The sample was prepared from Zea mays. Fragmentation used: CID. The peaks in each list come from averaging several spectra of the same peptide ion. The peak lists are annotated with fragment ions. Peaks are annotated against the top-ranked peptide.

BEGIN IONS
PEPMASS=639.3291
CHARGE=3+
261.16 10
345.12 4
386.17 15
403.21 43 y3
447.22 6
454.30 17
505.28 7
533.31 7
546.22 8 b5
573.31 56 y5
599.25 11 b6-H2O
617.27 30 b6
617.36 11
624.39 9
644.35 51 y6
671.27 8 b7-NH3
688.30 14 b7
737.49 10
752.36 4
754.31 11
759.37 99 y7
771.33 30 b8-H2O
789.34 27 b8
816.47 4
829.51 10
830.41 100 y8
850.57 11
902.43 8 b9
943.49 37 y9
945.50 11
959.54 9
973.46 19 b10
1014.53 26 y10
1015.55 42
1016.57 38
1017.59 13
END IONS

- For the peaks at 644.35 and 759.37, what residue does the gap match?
  Measured gap 115.02 versus residue mass 115.03: a match to aspartate (D).

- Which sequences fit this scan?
  SAC(+57.02)INAATLALADAGIPMR (confidence 99%)

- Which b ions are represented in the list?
  b5, b6, b7, b8, b9 and b10.